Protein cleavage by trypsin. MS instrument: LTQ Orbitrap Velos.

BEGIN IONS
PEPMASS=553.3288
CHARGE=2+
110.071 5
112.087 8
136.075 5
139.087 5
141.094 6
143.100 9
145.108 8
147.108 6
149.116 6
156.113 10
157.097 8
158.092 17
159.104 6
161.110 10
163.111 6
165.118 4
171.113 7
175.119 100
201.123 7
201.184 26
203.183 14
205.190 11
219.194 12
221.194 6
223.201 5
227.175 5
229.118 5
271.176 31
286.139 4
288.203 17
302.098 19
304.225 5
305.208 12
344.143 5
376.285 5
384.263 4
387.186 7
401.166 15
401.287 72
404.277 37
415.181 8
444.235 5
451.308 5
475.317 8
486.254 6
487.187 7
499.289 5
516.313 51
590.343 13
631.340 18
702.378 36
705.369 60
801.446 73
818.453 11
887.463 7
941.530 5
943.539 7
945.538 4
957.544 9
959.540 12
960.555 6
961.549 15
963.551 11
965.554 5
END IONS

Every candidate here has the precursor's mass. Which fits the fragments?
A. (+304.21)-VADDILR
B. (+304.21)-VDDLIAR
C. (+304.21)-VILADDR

Best fit: A
b and y ions matched in the spectrum: 11 for A, 3 for B and 3 for C.

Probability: 99%
Interpreted peaks: Imm-R-17 at 112.087, y1-17 at 158.092, y1 at 175.119, int DI-28 at 201.123, int IL at 227.175, int DI at 229.118, y2-17 at 271.176, y2 at 288.203, int ADD at 302.098, int DDI at 344.143, a1 at 376.285, y3-17 at 384.263, y3 at 401.287, b1 at 404.277, int ADDI at 415.181, b2 at 475.317, y4-17 at 499.289, y4 at 516.313, b3 at 590.343, y5 at 631.340, y6 at 702.378, b4 at 705.369, b5 at 818.453